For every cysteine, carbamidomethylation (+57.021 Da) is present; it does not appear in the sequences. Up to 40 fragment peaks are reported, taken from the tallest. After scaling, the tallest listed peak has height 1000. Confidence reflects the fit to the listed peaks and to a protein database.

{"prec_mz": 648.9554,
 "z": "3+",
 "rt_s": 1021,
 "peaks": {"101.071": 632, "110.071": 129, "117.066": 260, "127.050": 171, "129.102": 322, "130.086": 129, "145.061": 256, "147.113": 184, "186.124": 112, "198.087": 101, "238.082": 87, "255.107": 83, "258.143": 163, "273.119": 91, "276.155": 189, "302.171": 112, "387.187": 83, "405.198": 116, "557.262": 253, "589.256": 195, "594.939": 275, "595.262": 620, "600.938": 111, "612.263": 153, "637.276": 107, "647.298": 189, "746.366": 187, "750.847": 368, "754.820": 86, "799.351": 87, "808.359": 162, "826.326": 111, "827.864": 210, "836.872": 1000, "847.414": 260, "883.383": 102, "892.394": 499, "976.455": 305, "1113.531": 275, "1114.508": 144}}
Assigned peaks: 147.11 [y1], 276.16 [y2], 405.20 [y3], 647.30 [y5], 746.37 [y6], 847.41 [y7], 976.46 [y8], 557.26 [y9 2+], 750.85 [y13 2+], 808.36 [y14 2+], 836.87 [y15 2+], 600.94 [y16 3+], 145.06 [b2], 273.12 [b3], 129.10 [y1-H2O], 130.09 [y1-NH3], 258.14 [y2-H2O], 387.19 [y3-H2O], 799.35 [y14-H2O 2+], 827.86 [y15-H2O 2+], 892.39 [y16-NH3 2+], 127.05 [b2-H2O], 255.11 [b3-H2O], 117.07 [a2], 186.12 [internal GK], 101.07 [imm Q], 110.07 [imm H]
Possible sequences:
#1 GSQGDSDGKHETVNQEEK (near certain)
Elemental formula: C76H121N25O35; Calculated mass: 1943.8457 Da; Precursor mass error: -0.7 ppm; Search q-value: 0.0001; Source protein: Ephrin-B1 (Efnb1, P52795); Species: Mus musculus; Measured neutral mass: 1943.844 Da

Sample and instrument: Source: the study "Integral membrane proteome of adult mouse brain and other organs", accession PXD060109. Organism(s): Mus musculus. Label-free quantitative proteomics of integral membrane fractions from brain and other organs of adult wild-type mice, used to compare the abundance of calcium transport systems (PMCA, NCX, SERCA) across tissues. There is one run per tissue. Sample details: genotype: wild type; material: kidney; extract: integral membrane fraction (carbonate-extracted); time: adult. The digesting enzyme was trypsin.